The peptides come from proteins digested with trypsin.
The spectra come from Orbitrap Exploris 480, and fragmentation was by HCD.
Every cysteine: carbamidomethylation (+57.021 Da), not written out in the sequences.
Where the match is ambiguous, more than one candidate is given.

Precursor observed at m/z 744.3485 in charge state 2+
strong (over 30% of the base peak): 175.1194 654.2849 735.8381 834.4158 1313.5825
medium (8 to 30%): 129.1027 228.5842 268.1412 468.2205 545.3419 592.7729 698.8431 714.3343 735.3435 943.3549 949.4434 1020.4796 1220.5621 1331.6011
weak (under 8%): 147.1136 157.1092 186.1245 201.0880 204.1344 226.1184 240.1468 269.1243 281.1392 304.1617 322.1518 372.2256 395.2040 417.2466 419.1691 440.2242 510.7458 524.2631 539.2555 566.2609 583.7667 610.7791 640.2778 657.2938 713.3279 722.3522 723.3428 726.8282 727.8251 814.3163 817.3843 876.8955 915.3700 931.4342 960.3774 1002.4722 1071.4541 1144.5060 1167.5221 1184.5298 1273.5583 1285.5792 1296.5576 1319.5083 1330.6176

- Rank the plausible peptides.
  [Gln->pyro-Glu]-QRAEADCEKLER
Estimated confidence: secure

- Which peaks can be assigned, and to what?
  175.1194 (y1), 304.1617 (y2), 417.2466 (y3), 545.3419 (y4), 834.4158 (y6), 949.4434 (y7), 1020.4796 (y8), 510.7458 (y8++), 1220.5621 (y10), 610.7791 (y10++), 268.1412 (b2), 468.2205 (b4), 539.2555 (b5), 654.2849 (b6), 814.3163 (b7), 943.3549 (b8), 1071.4541 (b9), 1184.5298 (b10), 592.7729 (b10++), 1313.5825 (b11), 657.2938 (b11++), 157.1092 (y1-H2O), 817.3843 (y6-NH3), 931.4342 (y7-H2O), 1002.4722 (y8-H2O), 566.2609 (y9-H2O++), 322.1518 (b3-NH3), 1167.5221 (b10-NH3), 583.7667 (b10-H2O++), 1296.5576 (b11-NH3), 240.1468 (a2), 440.2242 (a4), 915.3700 (a8), 1285.5792 (a11), 735.3435 (precursor-H2O++), 735.8381 (precursor-NH3++), 201.0880 (internal AE)

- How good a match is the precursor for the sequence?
  The calculated m/z comes out at 744.3490, for an error of -0.7 ppm.